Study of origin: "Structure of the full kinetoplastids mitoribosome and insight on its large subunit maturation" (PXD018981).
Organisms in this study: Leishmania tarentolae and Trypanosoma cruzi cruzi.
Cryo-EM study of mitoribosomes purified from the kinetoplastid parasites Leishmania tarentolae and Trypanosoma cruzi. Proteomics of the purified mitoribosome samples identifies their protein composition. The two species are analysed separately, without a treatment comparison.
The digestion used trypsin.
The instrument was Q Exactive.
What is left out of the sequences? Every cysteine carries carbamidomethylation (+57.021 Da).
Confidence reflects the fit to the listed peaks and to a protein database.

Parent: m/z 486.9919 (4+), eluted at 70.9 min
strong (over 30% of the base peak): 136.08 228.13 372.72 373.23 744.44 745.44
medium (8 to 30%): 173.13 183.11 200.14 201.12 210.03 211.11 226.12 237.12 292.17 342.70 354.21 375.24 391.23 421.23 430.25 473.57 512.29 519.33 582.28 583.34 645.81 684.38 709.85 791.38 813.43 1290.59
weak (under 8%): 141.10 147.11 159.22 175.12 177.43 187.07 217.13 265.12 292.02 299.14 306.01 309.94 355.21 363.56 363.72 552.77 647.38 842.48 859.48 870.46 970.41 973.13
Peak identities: y1 at 175.12; y3 at 375.24; y4 at 512.29; y5 at 583.34; y5++ at 292.17; y6 at 684.38; y6++ at 342.70; y7 at 813.43; y10++ at 552.77; y12 at 1290.59; y12++ at 645.81; y13++ at 709.85; y13+++ at 473.57; y14++ at 791.38; y15+++ at 582.28; b2 at 201.12; b2-H2O at 183.11; a2 at 173.13; immonium Y at 136.08
Rank 1: VTYYKGEGSFETAHSIR
Est. probability: 99%
Next best: n/a
Mods: none
Molecular formula: C87H129N23O28
Calculated monoisotopic mass: 1943.9377 Da
Precursor mass error: +0.4 ppm
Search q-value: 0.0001
Order taken from the database: V1-T2, G6-E7, G8-F10, S15-I16